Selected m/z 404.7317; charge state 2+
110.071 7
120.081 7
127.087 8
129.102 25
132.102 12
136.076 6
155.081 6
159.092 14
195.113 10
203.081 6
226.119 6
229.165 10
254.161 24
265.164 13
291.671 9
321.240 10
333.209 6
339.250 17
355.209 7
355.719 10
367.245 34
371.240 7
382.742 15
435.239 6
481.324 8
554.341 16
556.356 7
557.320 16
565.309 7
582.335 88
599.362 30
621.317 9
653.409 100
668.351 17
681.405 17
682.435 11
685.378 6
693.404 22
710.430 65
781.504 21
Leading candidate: GPPPVASAL
Conf.: 65%
Runners-up: GPVSPPAAL, 20%
Assignments, taking the likeliest candidate:
557.320  y6
132.102  y1
127.087  a2
155.081  b2

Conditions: This one is from Homo sapiens. Conditions of this sample: material: lung tumor tissue; clinical group: non-small cell lung carcinoma; extract: MHC class I immunoprecipitation (W6/32), eluted peptides. There was no protease digestion in this experiment. Acquired on orbitrap.